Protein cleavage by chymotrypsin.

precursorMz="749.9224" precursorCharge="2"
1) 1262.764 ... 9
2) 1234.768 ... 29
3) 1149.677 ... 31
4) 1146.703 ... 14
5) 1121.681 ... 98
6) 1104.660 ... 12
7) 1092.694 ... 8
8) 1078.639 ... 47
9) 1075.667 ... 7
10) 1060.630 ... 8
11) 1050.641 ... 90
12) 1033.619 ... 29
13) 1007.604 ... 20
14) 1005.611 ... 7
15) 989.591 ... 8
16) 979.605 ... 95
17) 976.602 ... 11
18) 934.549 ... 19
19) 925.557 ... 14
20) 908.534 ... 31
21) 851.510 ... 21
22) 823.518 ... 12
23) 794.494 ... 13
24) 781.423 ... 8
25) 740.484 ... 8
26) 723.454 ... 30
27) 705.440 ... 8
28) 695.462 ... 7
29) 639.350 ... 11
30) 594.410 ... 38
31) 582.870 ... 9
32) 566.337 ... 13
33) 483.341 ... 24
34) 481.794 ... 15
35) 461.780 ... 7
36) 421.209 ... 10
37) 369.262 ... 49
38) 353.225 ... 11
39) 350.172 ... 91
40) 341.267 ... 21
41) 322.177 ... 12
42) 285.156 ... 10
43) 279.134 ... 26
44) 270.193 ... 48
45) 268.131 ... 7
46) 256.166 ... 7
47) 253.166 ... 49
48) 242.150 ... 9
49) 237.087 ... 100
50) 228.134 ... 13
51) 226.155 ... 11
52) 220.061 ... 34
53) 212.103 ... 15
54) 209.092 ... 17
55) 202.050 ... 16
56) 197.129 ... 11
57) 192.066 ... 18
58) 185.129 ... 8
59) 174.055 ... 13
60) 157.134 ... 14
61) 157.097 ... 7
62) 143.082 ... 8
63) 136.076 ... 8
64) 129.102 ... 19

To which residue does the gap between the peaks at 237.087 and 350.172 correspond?
Peak-to-peak difference 113.085; matches leucine or isoleucine (L/I), residue mass 113.084.

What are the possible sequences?
IRVPKEQGVAALW(diox)
Certainty: probable, 90%
Other candidates: none

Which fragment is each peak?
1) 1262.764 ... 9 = b12
2) 1234.768 ... 29 = a12
3) 1149.677 ... 31 = b11
4) 1146.703 ... 14 = unknown
5) 1121.681 ... 98 = a11
6) 1104.660 ... 12 = unknown
7) 1092.694 ... 8 = unknown
8) 1078.639 ... 47 = b10
9) 1075.667 ... 7 = unknown
10) 1060.630 ... 8 = b10-H2O
11) 1050.641 ... 90 = a10
12) 1033.619 ... 29 = unknown
13) 1007.604 ... 20 = b9
14) 1005.611 ... 7 = unknown
15) 989.591 ... 8 = b9-H2O
16) 979.605 ... 95 = a9
17) 976.602 ... 11 = unknown
18) 934.549 ... 19 = unknown
19) 925.557 ... 14 = unknown
20) 908.534 ... 31 = b8
21) 851.510 ... 21 = b7
22) 823.518 ... 12 = a7
23) 794.494 ... 13 = unknown
24) 781.423 ... 8 = unknown
25) 740.484 ... 8 = unknown
26) 723.454 ... 30 = b6
27) 705.440 ... 8 = b6-H2O
28) 695.462 ... 7 = a6
29) 639.350 ... 11 = int PKEQGV
30) 594.410 ... 38 = b5
31) 582.870 ... 9 = unknown
32) 566.337 ... 13 = b11-H2O++
33) 483.341 ... 24 = unknown
34) 481.794 ... 15 = unknown
35) 461.780 ... 7 = unknown
36) 421.209 ... 10 = y3
37) 369.262 ... 49 = b3
38) 353.225 ... 11 = b6-H2O++
39) 350.172 ... 91 = y2
40) 341.267 ... 21 = a3
41) 322.177 ... 12 = unknown
42) 285.156 ... 10 = int QGV
43) 279.134 ... 26 = unknown
44) 270.193 ... 48 = b2
45) 268.131 ... 7 = unknown
46) 256.166 ... 7 = int AAL
47) 253.166 ... 49 = b2-NH3
48) 242.150 ... 9 = int VAA
49) 237.087 ... 100 = y1
50) 228.134 ... 13 = int GVA
51) 226.155 ... 11 = int PK
52) 220.061 ... 34 = unknown
53) 212.103 ... 15 = unknown
54) 209.092 ... 17 = unknown
55) 202.050 ... 16 = unknown
56) 197.129 ... 11 = int VP
57) 192.066 ... 18 = unknown
58) 185.129 ... 8 = int AL
59) 174.055 ... 13 = unknown
60) 157.134 ... 14 = int AL-CO
61) 157.097 ... 7 = int GV
62) 143.082 ... 8 = int AA
63) 136.076 ... 8 = unknown
64) 129.102 ... 19 = int GV-CO

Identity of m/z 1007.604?
The peak at m/z 1007.604 is b9: the first 9 residues (IRVPKEQGV), charge 1+.

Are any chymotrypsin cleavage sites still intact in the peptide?
The count is 1, after L12.

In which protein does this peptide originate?
ADP/ATP translocase (Q17407), residues 63 to 75; number of other genes with the same peptide: 1.